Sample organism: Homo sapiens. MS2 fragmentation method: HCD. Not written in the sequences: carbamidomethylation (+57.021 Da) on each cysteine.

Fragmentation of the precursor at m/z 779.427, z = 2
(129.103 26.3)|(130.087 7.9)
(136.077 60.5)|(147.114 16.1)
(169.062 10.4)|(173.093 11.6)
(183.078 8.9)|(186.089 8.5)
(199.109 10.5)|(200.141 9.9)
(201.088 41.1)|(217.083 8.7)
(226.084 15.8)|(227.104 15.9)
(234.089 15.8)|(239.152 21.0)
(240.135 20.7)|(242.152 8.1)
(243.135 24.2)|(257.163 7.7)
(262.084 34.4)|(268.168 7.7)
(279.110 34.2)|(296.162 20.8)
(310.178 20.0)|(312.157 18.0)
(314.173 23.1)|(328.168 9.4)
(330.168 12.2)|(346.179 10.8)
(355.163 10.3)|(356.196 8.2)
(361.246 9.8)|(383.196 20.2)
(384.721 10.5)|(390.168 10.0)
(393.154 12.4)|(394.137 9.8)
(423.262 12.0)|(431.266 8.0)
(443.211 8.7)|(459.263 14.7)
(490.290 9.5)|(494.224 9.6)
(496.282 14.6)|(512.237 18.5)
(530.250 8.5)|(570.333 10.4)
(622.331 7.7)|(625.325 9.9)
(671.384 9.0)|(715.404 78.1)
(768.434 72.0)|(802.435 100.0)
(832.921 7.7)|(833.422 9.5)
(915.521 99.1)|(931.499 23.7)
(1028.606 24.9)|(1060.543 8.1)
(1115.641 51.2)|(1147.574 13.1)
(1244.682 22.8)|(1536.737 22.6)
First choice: EALESILSPQETLK (confidence 99%)
Modifications: none
Calculated monoisotopic mass: 1556.8298 Da
Backbone bonds with an ion: 10 of 13
Species: Homo sapiens
Observed mass: 1556.839 Da
Fragment assignments:
* 802.435 = y7
* 915.521 = y8
* 715.404 = y6
* 1115.641 = y10
* 201.088 = b2
* 129.103 = y1-18
* 1028.606 = y9
* 243.135 = internal-LE
* 314.173 = b3
* 1244.682 = y11
* 296.162 = b3-18
* 512.237 = b5-18
* 312.157 = internal-LES-18
* 147.114 = y1
* 330.168 = internal-LES
* 173.093 = a2
* 355.163 = internal-PQE
* 625.325 = b6-18
* 361.246 = y3
* 490.290 = y4
* 183.078 = b2-18
* 217.083 = internal-ES
* 530.250 = b5
* 130.087 = y1-17